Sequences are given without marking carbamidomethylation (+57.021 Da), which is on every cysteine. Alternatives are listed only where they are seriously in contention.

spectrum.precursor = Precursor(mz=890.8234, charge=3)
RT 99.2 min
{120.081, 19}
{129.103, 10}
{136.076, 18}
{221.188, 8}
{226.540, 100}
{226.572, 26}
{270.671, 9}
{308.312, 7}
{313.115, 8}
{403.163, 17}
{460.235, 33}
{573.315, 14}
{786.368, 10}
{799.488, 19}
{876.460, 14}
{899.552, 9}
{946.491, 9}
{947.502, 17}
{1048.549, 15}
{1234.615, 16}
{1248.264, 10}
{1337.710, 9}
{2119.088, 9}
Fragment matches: 460.24 y4; 799.49 y7; 120.08 immonium F; 573.32 y5; 313.12 b4-H2O
Leading candidate: EGGSIPVTLTFAESLGVNVLLLPMGR
Estimated probability: 60%
Measured neutral mass: 2669.448 Da

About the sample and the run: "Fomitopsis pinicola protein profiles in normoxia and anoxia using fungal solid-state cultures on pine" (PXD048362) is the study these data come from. organism=Fomitopsis pinicola. The proteins were cleaved with trypsin. Spectra were acquired on Orbitrap Exploris 480.